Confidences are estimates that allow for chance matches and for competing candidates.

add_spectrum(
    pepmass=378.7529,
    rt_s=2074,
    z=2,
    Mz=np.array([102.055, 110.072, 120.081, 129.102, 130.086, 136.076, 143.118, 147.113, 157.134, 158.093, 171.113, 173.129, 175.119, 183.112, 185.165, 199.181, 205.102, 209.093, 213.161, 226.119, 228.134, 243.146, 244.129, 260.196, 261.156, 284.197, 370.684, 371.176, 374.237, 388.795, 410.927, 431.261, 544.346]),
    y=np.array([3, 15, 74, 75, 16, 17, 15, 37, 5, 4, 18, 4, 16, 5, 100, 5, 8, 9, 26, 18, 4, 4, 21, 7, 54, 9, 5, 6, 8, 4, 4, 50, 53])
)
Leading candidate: LVIGLNK
ID confidence: likely
Next best: IVIGLNK - unlikely
I/L variants: identical fragment masses.
Neutral mass: 755.491 Da
Fragment matches (best match): y1-H2O (129.102); y1-NH3 (130.086); int. IG-CO (143.118); y1 (147.113); int. IG (171.113); a2 (185.165); b2 (213.161); int. LN (228.134); y2-H2O (243.146); y2-NH3 (244.129); y2 (261.156); int. IGL (284.197); y3 (374.237); y4 (431.261); y5 (544.346)

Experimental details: Sample conditions: organism: Treponema pedis; material: cell pellet. Protease for the digest: trypsin. The measurements were made on Q Exactive.